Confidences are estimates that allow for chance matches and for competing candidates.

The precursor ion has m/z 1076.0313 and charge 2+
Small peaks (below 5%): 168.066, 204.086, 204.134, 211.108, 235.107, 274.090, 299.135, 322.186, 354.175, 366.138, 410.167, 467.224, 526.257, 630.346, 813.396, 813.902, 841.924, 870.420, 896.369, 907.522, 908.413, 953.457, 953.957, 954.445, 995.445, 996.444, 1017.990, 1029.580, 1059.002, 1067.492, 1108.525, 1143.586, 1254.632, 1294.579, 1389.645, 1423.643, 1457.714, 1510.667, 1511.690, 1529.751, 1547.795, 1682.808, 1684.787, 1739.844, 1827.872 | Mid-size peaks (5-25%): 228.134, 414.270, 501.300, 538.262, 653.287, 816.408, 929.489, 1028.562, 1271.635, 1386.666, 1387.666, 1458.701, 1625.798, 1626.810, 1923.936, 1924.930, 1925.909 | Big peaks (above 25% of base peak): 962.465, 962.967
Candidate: VQPSGGPAADQDVLGEESPLGK (firm, 99%)
Modifications: none | Elemental formula: C91H147N25O35 | Monoisotopic mass: 2150.0491 Da | Share of listed intensity explained: 82% | Backbone bonds with an ion: 15 of 21 | Species: Homo sapiens | Precursor neutral mass: 2150.048 Da | Order not shown by the fragments: V1-Q2, P3-S4, P7-A8, G15-E16, P19-L20, G21-K22
Marked peaks: y2 204.134, y4 414.270, y5 501.300, y6 630.346, y8 816.408, y9 929.489, y10 1028.562, y11 1143.586, y12 1271.635, y13 1386.666, y14 1457.714, y16 1625.798, y16^2 813.396, y17 1682.808, y17^2 841.924, y18 1739.844, y18^2 870.420, y20 1923.936, y20^2 962.465, b2 228.134, b6 526.257, y12-NH3 1254.632, y20-H2O^2 953.457, y20-NH3^2 953.957, y21-NH3^2 1017.990, b2-NH3 211.108, internal PSGG 299.135, internal PSGGPA 467.224, y16^2 M+1 813.902, y20^2 M+1 962.967, y13 M+1 1387.666, y16 M+1 1626.810, y20 M+1 1924.930

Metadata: The specimen is from Homo sapiens. Experimental condition: strain: HEK293T; material: virus-like particles; genotype: GAG-NEMO (IKBKG) bait. Acquired with HCD fragmentation.